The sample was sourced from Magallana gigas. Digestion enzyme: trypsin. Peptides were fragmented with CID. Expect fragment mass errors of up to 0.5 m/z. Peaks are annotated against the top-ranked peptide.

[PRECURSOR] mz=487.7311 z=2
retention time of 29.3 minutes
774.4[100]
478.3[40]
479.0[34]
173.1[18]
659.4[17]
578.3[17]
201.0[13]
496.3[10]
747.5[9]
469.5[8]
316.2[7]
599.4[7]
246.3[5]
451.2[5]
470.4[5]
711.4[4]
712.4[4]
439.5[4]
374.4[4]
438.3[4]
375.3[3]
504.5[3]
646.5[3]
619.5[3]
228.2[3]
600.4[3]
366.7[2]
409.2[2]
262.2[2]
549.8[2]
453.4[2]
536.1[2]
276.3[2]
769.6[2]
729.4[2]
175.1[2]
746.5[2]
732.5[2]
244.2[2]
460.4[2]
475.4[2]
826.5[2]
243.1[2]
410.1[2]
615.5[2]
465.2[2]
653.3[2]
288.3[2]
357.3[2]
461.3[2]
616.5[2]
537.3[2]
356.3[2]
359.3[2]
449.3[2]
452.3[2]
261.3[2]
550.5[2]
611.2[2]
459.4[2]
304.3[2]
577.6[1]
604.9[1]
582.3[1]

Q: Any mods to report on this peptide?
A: No reportable modification.

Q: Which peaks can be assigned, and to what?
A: 173.1: a2, 175.1: y1, 201.0: b2, 276.3: y2, 316.2: b3, 479.0: precursor-H2O++, 496.3: y4, 659.4: y5, 774.4: y6

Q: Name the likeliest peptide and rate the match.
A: SIDYGYTR (99%)

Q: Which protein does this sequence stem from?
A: Purple acid phosphatase (A0A8W8I1E7), residues 389 to 396 (not unique: other genes encoding it, 2).

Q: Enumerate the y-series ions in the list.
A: y1, y2, y4, y5 and y6.

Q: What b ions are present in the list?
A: b2 and b3.

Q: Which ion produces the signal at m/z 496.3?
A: At m/z 496.3 the ion is y4, which denotes the last 4 residues (GYTR), charge 1+.